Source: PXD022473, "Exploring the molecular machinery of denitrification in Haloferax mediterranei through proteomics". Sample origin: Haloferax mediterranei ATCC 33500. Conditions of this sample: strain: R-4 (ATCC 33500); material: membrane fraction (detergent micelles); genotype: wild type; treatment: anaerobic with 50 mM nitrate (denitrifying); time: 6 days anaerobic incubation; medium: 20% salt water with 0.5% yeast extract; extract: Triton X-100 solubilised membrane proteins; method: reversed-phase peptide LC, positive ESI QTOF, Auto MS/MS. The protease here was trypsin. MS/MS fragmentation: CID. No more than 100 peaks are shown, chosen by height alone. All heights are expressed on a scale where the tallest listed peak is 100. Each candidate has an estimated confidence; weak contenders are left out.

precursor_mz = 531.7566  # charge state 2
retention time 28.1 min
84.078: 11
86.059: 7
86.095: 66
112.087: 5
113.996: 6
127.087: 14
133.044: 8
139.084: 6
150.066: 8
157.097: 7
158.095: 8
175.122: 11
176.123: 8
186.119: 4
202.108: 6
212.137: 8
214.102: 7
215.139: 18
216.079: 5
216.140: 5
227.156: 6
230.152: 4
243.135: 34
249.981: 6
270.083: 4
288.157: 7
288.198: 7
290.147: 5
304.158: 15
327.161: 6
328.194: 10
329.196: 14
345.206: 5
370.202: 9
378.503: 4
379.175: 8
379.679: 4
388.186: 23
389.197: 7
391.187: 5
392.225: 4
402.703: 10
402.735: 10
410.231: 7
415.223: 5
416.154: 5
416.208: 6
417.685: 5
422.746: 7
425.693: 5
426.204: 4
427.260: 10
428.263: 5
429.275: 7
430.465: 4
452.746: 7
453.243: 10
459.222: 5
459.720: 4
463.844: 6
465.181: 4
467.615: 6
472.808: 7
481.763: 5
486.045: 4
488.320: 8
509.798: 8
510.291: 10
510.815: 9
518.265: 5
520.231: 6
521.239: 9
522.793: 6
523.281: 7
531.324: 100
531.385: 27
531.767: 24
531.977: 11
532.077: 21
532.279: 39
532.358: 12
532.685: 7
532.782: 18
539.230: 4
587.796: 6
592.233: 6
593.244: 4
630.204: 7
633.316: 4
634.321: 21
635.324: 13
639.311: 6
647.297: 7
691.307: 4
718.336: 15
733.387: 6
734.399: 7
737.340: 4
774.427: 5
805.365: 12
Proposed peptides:
1. GSISAEVEDR (0.99)
Modified residues: none | Precursor mass error: -0.3 ppm | Protein: Uncharacterized protein (HFX_0903, I3R313) | Residues: 33-42 | Taxon: Haloferax mediterranei | Residues whose order the peaks leave open: G1-I3, V7-E8
Labelled peaks: 86.095 -> imm L/I, 718.336 -> y6, 805.365 -> y7, 175.122 -> y1, 158.095 -> y1-17, 647.297 -> y5, 327.161 -> b4-18, 416.208 -> b5, 290.147 -> y2, 518.265 -> y4, 112.087 -> imm R-17, 230.152 -> a3